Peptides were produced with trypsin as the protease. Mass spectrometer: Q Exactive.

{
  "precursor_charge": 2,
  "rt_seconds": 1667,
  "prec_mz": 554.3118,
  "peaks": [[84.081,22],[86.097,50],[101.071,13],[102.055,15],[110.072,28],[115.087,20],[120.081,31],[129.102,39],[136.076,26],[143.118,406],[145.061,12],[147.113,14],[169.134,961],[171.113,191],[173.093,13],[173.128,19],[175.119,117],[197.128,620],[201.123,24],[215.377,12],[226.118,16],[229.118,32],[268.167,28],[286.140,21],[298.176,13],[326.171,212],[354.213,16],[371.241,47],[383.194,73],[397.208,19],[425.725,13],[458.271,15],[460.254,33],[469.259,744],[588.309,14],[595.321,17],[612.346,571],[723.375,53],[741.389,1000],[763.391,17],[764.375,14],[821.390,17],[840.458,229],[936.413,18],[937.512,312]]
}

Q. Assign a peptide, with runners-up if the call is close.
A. AVPVEGPSPVR
ID confidence: 99%

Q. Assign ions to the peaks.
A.
mz,ion
175.119,y1
371.241,y3
458.271,y4
612.346,y6
741.389,y7
840.458,y8
937.512,y9
469.259,y9++
171.113,b2
268.167,b3
354.213,y3-NH3
595.321,y6-NH3
723.375,y7-H2O
460.254,y9-H2O++
143.118,a2
169.134,internal VP-CO
197.128,internal VP
201.123,internal VE-CO
229.118,internal VE
286.140,internal VEG
326.171,internal PVE
383.194,internal PVEG
102.055,E immonium

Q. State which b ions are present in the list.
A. b2 and b3.

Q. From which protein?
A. Acyl-CoA carboxylase subunit epsilon (FRAAL1211, Q0RRE7), residues 37 to 47.